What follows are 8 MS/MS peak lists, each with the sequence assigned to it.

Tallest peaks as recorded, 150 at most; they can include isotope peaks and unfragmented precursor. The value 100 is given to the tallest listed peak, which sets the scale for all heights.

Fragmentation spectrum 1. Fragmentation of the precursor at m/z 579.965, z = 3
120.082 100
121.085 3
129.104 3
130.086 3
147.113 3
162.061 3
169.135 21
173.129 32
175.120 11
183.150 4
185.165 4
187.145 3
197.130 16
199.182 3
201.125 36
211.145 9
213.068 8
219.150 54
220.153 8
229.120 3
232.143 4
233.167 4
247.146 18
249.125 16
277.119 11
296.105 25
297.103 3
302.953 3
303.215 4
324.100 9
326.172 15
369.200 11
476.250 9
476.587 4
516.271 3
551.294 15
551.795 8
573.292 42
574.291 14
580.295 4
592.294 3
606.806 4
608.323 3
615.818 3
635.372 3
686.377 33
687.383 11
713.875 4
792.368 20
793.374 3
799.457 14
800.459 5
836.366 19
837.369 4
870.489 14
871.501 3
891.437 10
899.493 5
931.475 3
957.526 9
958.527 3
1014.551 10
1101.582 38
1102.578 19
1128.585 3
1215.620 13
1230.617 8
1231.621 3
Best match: FVFESNGSALIGFHGR
How sure: near certain
Mods: none
Matched intensity: 50%
Ion assignments:
- 120.082: immonium F
- 121.085: immonium F+i
- 175.120: y1
- 219.150: a2
- 220.153: a2+i
- 232.143: y2
- 247.146: b2
- 249.125: int. FE-CO
- 277.119: int. FE
- 369.200: y3
- 516.271: y4
- 573.292: y5
- 574.291: y5+i
- 608.323: y12^2
- 686.377: y6
- 687.383: y6+i
- 799.457: y7
- 800.459: y7+i
- 870.489: y8
- 957.526: y9
- 958.527: y9+i
- 1014.551: y10
- 1128.585: y11
- 1215.620: y12

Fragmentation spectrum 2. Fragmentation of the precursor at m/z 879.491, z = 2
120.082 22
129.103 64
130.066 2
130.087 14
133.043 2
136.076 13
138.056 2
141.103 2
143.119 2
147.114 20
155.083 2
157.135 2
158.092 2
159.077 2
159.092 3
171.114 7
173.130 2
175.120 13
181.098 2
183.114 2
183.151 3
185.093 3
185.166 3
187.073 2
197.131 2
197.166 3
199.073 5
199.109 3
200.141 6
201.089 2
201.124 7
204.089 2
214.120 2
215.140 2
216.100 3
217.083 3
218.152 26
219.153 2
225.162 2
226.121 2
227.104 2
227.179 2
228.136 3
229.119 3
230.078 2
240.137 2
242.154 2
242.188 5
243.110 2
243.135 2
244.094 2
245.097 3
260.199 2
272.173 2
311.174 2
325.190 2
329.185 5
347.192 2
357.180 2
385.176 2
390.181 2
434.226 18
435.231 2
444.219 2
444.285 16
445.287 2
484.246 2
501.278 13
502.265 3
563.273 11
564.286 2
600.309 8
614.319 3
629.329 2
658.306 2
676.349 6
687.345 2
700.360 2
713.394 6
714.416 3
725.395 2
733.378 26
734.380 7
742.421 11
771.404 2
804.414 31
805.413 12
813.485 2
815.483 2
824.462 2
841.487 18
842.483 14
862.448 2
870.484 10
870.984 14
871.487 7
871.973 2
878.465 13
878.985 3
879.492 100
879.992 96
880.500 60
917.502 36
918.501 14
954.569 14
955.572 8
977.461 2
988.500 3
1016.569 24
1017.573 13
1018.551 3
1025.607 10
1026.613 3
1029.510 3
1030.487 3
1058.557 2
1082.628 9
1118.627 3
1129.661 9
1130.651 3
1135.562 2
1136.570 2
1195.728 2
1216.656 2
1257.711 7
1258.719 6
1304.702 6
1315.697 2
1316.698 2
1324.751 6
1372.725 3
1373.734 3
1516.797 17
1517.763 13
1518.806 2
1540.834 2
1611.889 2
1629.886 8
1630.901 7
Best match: KLGSDQLVLAGLESEAK
How sure: near certain
Mods: none
Matched intensity: 77%
Ion assignments:
- 129.103: y1-H2O
- 130.087: y1-NH3
- 143.119: int. LG-CO
- 147.114: y1
- 171.114: int. LG
- 199.073: int. ES-H2O
- 200.141: y2-H2O
- 201.089: int. EA
- 201.124: y2-NH3
- 215.140: int. LE-CO
- 216.100: int. DQ-CO
- 217.083: int. ES
- 218.152: y2
- 219.153: y2+i
- 225.162: b2-NH3
- 242.154: int. QL
- 242.188: b2
- 243.135: int. LE
- 244.094: int. DQ
- 329.185: y3-H2O
- 347.192: y3
- 357.180: int. DQL
- 434.226: y4
- 435.231: y4+i
- 484.246: b5-NH3
- 501.278: b5
- 563.273: y5
- 629.329: b6
- 676.349: y6
- 714.416: a7
- 725.395: b7-NH3
- 733.378: y7
- 734.380: y7+i
- 742.421: b7
- 804.414: y8
- 805.413: y8+i
- 813.485: a8
- 824.462: b8-NH3
- 841.487: b8
- 842.483: b8+i
- 870.484: prec-H2O^2
- 870.984: prec-NH3^2
- 871.487: prec-NH3^2+i
- 879.492: prec^2
- 879.992: prec^2+i
- 880.500: prec^2+2i
- 917.502: y9
- 918.501: y9+i
- 954.569: b9
- 955.572: b9+i
- 1016.569: y10
- 1017.573: y10+i
- 1025.607: b10
- 1026.613: b10+i
- 1082.628: b11
- 1129.661: y11
- 1195.728: b12
- 1257.711: y12
- 1258.719: y12+i
- 1324.751: b13
- 1372.725: y13
- 1373.734: y13+i
- 1516.797: y15
- 1540.834: b15
- 1611.889: b16
- 1629.886: y16
- 1630.901: y16+i

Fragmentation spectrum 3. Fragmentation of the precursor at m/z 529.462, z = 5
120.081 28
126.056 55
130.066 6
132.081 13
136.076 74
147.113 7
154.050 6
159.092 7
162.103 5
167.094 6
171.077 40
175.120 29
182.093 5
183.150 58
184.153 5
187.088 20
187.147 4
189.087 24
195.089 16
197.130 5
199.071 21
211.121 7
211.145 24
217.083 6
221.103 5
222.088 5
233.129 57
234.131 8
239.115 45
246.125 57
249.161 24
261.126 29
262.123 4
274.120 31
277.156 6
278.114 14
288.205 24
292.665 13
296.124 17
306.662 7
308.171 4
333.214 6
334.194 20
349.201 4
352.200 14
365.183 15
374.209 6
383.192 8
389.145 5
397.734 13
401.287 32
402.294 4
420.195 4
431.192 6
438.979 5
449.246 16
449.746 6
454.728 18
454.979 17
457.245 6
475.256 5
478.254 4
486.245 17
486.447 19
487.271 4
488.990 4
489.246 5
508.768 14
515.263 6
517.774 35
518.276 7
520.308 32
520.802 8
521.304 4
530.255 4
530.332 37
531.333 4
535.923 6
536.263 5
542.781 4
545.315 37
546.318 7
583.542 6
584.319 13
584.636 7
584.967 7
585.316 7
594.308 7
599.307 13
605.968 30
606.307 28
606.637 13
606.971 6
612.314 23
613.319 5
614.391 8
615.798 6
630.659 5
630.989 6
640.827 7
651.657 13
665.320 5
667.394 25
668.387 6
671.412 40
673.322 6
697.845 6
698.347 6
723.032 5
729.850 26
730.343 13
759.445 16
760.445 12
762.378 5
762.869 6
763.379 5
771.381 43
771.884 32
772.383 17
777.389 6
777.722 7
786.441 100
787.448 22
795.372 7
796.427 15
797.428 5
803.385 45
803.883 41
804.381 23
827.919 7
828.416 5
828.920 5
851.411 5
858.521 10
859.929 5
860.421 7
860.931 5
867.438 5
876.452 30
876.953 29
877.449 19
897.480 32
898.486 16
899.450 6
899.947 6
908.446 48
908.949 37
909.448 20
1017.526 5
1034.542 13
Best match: ESPYLTHPIFNM[Oxidation]YHTEHELLR
How sure: near certain
Mods: oxidation on M12
Matched intensity: 49%
Ion assignments:
- 120.081: immonium F
- 136.076: immonium Y
- 175.120: y1
- 189.087: a2
- 199.071: b2-H2O
- 217.083: b2
- 288.205: y2
- 296.124: b3-H2O
- 334.194: y5^2
- 352.200: int. LTH
- 374.209: int. PYL
- 401.287: y3
- 402.294: y3+i
- 449.246: y7^2
- 449.746: y7^2+i
- 475.256: int. PYLT
- 486.245: y19^5
- 486.447: y19^5+i
- 508.768: y8-H2O^2
- 515.263: int. YLTH
- 517.774: y8^2
- 518.276: y8^2+i
- 535.923: y12^3
- 599.307: y9^2
- 605.968: y14^3
- 606.307: y14^3+i
- 606.637: y14^3+2i
- 606.971: y14^3+3i
- 612.314: int. PYLTH
- 613.319: int. PYLTH+i
- 651.657: y15^3
- 667.394: y5
- 673.322: b6-H2O
- 697.845: y11-CH4SO^2
- 698.347: y11-CH4SO^2+i
- 723.032: y17^3
- 729.850: y11^2
- 771.381: y12-CH4SO^2
- 771.884: y12-CH4SO^2+i
- 772.383: y12-CH4SO^2+2i
- 777.389: y18^3
- 777.722: y18^3+i
- 796.427: y6
- 797.428: y6+i
- 803.385: y12^2
- 803.883: y12^2+i
- 804.381: y12^2+2i
- 827.919: y13-CH4SO^2
- 828.416: y13-CH4SO^2+i
- 828.920: y13-CH4SO^2+2i
- 851.411: y13-NH3^2
- 859.929: y13^2
- 876.452: y14-CH4SO^2
- 876.953: y14-CH4SO^2+i
- 877.449: y14-CH4SO^2+2i
- 897.480: y7
- 898.486: y7+i
- 899.450: y14-H2O^2
- 899.947: y14-H2O^2+i
- 908.446: y14^2
- 908.949: y14^2+i
- 909.448: y14^2+2i
- 1017.526: y8-NH3
- 1034.542: y8

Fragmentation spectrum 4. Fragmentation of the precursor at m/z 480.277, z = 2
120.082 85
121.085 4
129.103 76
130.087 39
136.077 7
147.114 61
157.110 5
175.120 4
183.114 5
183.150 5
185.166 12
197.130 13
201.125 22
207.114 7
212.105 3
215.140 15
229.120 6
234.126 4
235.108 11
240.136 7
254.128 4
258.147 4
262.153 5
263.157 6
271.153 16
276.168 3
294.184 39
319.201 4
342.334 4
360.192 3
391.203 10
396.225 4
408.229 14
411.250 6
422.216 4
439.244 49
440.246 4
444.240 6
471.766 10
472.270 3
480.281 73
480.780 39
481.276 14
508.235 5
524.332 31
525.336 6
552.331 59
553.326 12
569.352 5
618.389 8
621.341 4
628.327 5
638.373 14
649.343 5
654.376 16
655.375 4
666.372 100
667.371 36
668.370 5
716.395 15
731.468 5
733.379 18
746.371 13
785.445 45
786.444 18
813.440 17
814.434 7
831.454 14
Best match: RNPAINFK
How sure: near certain
Mods: none
Matched intensity: 73%
Ion assignments:
- 120.082: immonium F
- 121.085: immonium F+i
- 129.103: y1-H2O
- 130.087: y1-NH3
- 147.114: y1
- 212.105: int. NP
- 254.128: b2-NH3
- 271.153: b2
- 294.184: y2
- 391.203: y3-NH3
- 396.225: int. NPAI
- 408.229: y3
- 411.250: a4
- 422.216: b4-NH3
- 439.244: b4
- 440.246: b4+i
- 471.766: prec-NH3^2
- 472.270: prec-NH3^2+i
- 480.281: prec^2
- 480.780: prec^2+i
- 524.332: a5
- 525.336: a5+i
- 552.331: b5
- 649.343: b6-NH3
- 666.372: b6
- 667.371: b6+i
- 668.370: b6+2i
- 785.445: a7
- 786.444: a7+i
- 813.440: b7

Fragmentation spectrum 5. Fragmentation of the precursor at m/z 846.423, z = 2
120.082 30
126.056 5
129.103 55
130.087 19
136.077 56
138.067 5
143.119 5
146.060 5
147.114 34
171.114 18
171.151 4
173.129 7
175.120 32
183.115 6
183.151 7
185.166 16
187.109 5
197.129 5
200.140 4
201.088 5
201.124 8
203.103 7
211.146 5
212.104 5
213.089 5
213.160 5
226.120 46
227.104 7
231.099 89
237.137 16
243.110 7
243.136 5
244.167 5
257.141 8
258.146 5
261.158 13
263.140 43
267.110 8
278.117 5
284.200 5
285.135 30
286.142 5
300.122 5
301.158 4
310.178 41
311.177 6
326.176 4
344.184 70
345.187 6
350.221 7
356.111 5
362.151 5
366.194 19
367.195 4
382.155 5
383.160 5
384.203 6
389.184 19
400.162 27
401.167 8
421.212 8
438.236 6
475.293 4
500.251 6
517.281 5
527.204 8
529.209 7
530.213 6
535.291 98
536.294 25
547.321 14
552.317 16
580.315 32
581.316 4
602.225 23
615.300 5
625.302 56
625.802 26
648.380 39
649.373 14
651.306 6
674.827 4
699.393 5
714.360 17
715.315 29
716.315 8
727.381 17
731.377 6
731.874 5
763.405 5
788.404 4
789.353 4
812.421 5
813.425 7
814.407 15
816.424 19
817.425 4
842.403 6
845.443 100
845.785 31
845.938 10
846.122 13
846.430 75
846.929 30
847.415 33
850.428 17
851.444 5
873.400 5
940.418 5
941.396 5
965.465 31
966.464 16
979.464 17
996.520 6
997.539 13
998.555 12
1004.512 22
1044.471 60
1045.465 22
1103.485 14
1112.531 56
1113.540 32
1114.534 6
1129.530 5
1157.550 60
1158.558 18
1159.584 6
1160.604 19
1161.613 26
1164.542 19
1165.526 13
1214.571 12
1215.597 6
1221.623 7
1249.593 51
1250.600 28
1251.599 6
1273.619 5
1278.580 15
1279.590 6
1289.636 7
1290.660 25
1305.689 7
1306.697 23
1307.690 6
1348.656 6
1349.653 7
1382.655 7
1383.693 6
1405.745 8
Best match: TELVHFDSDLPQYK
How sure: near certain
Mods: none
Matched intensity: 56%
Ion assignments:
- 120.082: immonium F
- 129.103: y1-H2O
- 130.087: y1-NH3
- 136.077: immonium Y
- 147.114: y1
- 183.151: int. LP-CO
- 185.166: int. LV-CO
- 203.103: a2
- 211.146: int. LP
- 213.089: b2-H2O
- 213.160: int. LV
- 226.120: int. PQ
- 231.099: b2
- 237.137: int. VH
- 243.136: int. EL
- 257.141: int. HF-CO
- 285.135: int. HF
- 310.178: y2
- 326.176: b3-H2O
- 344.184: b3
- 345.187: b3+i
- 350.221: int. LVH
- 384.203: int. VHF
- 389.184: int. PQY
- 400.162: int. HFD
- 401.167: int. HFD+i
- 421.212: y3-NH3
- 438.236: y3
- 517.281: y4-H2O
- 535.291: y4
- 536.294: y4+i
- 552.317: a5
- 580.315: b5
- 581.316: b5+i
- 625.302: y10^2
- 625.802: y10^2+i
- 648.380: y5
- 674.827: y11^2
- 727.381: b6
- 731.377: y12^2
- 731.874: y12^2+i
- 763.405: y6
- 842.403: b7
- 850.428: y7
- 965.465: y8
- 966.464: y8+i
- 1044.471: b9
- 1045.465: b9+i
- 1112.531: y9
- 1113.540: y9+i
- 1114.534: y9+2i
- 1157.550: b10
- 1158.558: b10+i
- 1249.593: y10
- 1250.600: y10+i
- 1251.599: y10+2i
- 1348.656: y11
- 1349.653: y11+i
- 1382.655: b12

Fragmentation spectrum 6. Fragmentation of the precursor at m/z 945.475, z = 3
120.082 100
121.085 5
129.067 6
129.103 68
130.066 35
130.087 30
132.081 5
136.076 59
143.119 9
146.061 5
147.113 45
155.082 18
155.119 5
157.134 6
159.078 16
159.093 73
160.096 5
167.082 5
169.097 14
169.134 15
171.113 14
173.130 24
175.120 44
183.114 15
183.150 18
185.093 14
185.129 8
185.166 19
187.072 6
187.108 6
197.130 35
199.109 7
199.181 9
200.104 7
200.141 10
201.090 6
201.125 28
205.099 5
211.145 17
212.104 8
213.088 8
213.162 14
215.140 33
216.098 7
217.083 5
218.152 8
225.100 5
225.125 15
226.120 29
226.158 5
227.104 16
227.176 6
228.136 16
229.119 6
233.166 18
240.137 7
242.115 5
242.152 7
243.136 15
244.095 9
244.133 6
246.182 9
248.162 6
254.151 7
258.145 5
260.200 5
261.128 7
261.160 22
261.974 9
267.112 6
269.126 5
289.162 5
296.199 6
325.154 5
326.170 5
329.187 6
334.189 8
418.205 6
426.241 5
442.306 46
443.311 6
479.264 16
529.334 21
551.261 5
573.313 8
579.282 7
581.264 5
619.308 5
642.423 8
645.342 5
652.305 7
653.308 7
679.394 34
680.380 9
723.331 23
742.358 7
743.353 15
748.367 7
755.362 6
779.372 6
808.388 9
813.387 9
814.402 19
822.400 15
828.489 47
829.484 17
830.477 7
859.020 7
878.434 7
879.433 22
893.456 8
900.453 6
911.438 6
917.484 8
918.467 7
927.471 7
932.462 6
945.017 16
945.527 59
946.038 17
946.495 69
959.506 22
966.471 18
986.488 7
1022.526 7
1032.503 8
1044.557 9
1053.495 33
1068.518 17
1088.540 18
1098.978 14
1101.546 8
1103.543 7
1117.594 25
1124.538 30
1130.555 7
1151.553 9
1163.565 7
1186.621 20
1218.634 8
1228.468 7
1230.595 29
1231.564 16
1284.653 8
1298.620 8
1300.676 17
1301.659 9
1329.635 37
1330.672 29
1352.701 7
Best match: ISLSEFHTADEVWTTGTMGELSPVVK
How sure: near certain
Mods: none
Matched intensity: 29%
Ion assignments:
- 120.082: immonium F
- 121.085: immonium F+i
- 129.103: y1-H2O
- 130.087: y1-NH3
- 147.113: y1
- 159.093: immonium W
- 160.096: immonium W+i
- 173.130: y3^2
- 183.114: b2-H2O
- 201.125: b2
- 246.182: y2
- 296.199: b3-H2O
- 442.306: y4
- 443.311: y4+i
- 529.334: y5
- 551.261: b10^2
- 642.423: y6
- 814.402: b7
- 828.489: y8
- 959.506: y9
- 986.488: b9
- 1117.594: y11
- 1218.634: y12
- 1301.659: y13-H2O
- 1329.635: b12

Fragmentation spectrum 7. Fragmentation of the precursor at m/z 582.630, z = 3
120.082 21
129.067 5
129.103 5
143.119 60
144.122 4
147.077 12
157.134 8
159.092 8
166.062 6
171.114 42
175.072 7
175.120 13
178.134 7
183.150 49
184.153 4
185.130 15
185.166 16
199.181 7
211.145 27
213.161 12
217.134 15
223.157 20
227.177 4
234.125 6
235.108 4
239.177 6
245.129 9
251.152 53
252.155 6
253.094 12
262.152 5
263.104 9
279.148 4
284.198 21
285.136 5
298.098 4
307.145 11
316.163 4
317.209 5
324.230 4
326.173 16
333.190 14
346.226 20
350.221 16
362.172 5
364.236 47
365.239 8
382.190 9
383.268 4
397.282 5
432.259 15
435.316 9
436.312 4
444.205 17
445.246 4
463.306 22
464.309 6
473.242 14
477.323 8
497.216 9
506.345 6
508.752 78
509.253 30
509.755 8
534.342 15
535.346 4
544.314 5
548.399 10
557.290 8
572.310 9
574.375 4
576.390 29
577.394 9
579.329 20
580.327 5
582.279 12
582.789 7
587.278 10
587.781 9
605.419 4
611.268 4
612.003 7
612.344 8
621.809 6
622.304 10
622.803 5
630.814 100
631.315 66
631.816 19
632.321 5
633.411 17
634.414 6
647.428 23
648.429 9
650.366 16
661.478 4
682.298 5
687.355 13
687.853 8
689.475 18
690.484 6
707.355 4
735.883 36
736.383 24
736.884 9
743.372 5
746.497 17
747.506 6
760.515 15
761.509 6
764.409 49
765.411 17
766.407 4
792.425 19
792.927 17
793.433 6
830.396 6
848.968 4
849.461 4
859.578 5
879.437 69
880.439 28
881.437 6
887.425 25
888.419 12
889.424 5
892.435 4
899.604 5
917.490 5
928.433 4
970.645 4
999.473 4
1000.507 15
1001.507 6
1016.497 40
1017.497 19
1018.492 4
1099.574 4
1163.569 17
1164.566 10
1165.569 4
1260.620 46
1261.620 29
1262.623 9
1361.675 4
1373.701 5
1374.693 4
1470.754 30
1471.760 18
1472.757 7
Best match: SSPIDFVIGSWIHC[Carbamidomethyl]K
How sure: very likely
Mods: carbamidomethylation on C14
Matched intensity: 7%
Ion assignments:
- 120.082: immonium F
- 129.103: y1-H2O
- 147.077: a2
- 159.092: immonium W
- 175.072: b2
- 279.148: y4^2
- 307.145: y2
- 444.205: y3
- 557.290: y4
- 743.372: y5
- 830.396: y6
- 887.425: y7
- 1000.507: y8
- 1001.507: y8+i
- 1099.574: y9
- 1361.675: y11

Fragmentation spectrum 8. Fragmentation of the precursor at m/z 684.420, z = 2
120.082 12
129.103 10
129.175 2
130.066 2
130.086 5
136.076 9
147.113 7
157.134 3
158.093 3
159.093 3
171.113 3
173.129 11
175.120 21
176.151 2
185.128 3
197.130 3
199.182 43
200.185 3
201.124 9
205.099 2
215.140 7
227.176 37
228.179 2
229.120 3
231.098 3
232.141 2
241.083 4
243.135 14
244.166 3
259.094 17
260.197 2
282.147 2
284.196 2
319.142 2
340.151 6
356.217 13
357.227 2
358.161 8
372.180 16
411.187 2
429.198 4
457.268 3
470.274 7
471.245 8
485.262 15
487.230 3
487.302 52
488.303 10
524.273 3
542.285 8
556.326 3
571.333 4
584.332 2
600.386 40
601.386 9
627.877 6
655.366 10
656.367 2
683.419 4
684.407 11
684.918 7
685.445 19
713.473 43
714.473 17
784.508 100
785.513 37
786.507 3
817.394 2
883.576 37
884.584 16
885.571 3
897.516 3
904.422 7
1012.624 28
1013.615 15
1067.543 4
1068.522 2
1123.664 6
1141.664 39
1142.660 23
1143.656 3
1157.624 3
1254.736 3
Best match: ILEEVAIIPSKR
How sure: near certain
Mods: none
Matched intensity: 80%
Ion assignments:
- 157.134: int. AI-CO
- 158.093: y1-NH3
- 171.113: int. VA
- 175.120: y1
- 185.128: int. AI
- 199.182: a2
- 200.185: a2+i
- 201.124: int. EV-CO
- 215.140: int. LE-CO
- 227.176: b2
- 228.179: b2+i
- 229.120: int. EV
- 231.098: int. EE-CO
- 241.083: int. EE-H2O
- 243.135: int. LE
- 259.094: int. EE
- 284.196: int. VAI
- 340.151: int. EEV-H2O
- 356.217: b3
- 358.161: int. EEV
- 372.180: int. LEE
- 429.198: int. EEVA
- 457.268: a4
- 470.274: y4-NH3
- 471.245: int. LEEV
- 485.262: b4
- 487.302: y4
- 488.303: y4+i
- 571.333: y10^2
- 584.332: b5
- 600.386: y5
- 601.386: y5+i
- 627.877: y11^2
- 655.366: b6
- 656.367: b6+i
- 713.473: y6
- 714.473: y6+i
- 784.508: y7
- 785.513: y7+i
- 883.576: y8
- 884.584: y8+i
- 1012.624: y9
- 1123.664: y10-H2O
- 1141.664: y10
- 1142.660: y10+i
- 1143.656: y10+2i
- 1254.736: y11

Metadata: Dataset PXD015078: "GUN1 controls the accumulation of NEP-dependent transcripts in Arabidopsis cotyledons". Sample: Arabidopsis thaliana. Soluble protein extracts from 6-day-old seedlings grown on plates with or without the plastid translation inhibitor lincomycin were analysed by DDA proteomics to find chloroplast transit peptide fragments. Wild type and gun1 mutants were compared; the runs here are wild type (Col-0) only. Enzymatic digestion was performed using trypsin. Measured on Q Exactive.